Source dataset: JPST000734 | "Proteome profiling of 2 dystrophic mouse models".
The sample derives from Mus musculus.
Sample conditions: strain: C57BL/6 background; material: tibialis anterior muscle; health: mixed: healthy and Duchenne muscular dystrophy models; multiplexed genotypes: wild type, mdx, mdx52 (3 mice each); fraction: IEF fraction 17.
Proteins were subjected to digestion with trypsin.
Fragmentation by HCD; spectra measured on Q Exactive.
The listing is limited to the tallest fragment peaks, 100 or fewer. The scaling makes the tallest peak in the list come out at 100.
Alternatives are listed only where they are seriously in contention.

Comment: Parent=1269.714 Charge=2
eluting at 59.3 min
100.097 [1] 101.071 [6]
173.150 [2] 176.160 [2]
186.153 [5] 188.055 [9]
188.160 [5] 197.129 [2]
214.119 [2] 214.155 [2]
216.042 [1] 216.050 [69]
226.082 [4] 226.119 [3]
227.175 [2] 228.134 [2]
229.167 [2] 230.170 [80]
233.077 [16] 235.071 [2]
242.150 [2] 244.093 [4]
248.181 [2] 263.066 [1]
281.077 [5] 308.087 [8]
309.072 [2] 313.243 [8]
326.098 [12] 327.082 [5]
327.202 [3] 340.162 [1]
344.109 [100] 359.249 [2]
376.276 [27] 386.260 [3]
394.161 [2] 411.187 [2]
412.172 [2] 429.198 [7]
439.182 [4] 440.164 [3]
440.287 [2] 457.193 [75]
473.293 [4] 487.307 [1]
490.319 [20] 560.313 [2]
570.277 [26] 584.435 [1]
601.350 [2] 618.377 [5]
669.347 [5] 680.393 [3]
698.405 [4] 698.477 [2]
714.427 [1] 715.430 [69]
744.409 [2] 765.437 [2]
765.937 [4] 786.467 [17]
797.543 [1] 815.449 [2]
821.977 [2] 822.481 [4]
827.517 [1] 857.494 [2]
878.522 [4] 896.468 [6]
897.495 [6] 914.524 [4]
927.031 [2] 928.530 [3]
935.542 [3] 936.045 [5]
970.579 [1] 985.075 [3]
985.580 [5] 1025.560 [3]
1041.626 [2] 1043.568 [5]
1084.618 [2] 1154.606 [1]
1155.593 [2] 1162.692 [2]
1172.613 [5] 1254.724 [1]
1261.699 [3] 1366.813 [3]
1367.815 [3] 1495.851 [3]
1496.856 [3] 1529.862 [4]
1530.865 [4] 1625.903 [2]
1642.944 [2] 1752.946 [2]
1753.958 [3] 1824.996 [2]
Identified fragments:
ion	m/z
y1	376.276
y2	490.319
y3	618.377
y4	715.430
y5	786.467
y6	914.524
y7	1043.568
y8	1172.613
b9	1366.813
b10	1495.851
b12	1752.946
y1-NH3	359.249
y2-NH3	473.293
y3-NH3	601.350
y4-NH3	698.405
y6-NH3	897.495
y7-H2O	1025.560
y8-H2O	1154.606
y8-NH3	1155.593
IVN internal	327.202
PQN internal	340.162
LIVN internal	440.287
immonium Q	101.071
cleaved tag	230.170
b9+i	1367.815
b10+i	1496.856
b12+i	1753.958
Shortlist:
#1 (+229.16)-DQLIVNLLK(+100.02)EEQAPQNK(+229.16) (confidence 85%)
Elemental formula: C106[13C]8H190N26[15N]2O36
Matched intensity: 36%
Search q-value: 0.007
Protein: L-lactate dehydrogenase A chain (Ldha, P06151)
Protein positions: 6-22